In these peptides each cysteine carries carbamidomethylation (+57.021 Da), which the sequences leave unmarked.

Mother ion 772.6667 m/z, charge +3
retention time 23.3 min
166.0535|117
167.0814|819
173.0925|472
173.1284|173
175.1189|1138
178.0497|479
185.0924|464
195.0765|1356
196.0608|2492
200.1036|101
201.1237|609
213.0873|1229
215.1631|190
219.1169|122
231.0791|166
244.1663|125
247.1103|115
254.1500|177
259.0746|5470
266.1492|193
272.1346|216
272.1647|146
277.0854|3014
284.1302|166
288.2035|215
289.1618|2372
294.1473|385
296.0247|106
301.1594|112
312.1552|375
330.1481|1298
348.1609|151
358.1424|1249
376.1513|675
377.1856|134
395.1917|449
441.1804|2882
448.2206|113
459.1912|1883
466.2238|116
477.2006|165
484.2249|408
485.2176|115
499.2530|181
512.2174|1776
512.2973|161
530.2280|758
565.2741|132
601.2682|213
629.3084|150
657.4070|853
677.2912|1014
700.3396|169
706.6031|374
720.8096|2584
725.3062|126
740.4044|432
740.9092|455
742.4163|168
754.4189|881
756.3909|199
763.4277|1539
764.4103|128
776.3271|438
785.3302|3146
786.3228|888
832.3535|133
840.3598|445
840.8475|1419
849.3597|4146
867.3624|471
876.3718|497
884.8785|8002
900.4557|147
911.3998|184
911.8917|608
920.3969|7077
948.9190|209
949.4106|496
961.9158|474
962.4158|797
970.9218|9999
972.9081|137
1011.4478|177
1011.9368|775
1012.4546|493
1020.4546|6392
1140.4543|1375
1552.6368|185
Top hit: EM(ox)VTAAQESGRPTGCCFENR
P(correct): 0.99
PTMs: oxidation on M2; Chemical formula: C91H146N30O35S3; Monoisotopic mass: 2314.9729 Da; Bonds covered: 13 of 19; Observed mass: 2314.978 Da; Residues the ladder does not order: E1-M2, G10-R11, P12-C15, F17-E18
Labelled peaks:
- 175.1189: y1
- 289.1618: y2
- 565.2741: y4
- 725.3062: y5
- 1140.4543: y9
- 677.2912: y11(2+)
- 720.8096: y12(2+)
- 785.3302: y13(2+)
- 849.3597: y14(2+)
- 884.8785: y15(2+)
- 920.3969: y16(2+)
- 970.9218: y17(2+)
- 1020.4546: y18(2+)
- 277.0854: b2
- 376.1513: b3
- 477.2006: b4
- 876.3718: b8
- 272.1346: y2-NH3
- 1552.6368: y13-NH3
- 776.3271: y13-H2O(2+)
- 840.3598: y14-H2O(2+)
- 840.8475: y14-NH3(2+)
- 911.3998: y16-H2O(2+)
- 911.8917: y16-NH3(2+)
- 961.9158: y17-H2O(2+)
- 962.4158: y17-NH3(2+)
- 1011.4478: y18-H2O(2+)
- 1011.9368: y18-NH3(2+)
- 213.0873: b2-CH4SO
- 259.0746: b2-H2O
- 312.1552: b3-CH4SO
- 358.1424: b3-H2O
- 459.1912: b4-H2O
- 530.2280: b5-H2O
- 601.2682: b6-H2O
- 867.3624: b16-H2O(2+)
- 348.1609: a3
- 173.0925: internal-TA
- 173.1284: internal-VT-CO
- 200.1036: internal-AQ
- 201.1237: internal-VT
- 219.1169: internal-M(ox)V-CO
- 247.1103: internal-M(ox)V
- 301.1594: internal-SGR

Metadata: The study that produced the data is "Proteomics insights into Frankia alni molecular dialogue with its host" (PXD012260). Derived from Frankia alni ACN14a. The sample: strain: ACN14a. The enzyme used for digestion was trypsin. MS/MS acquired on Q Exactive.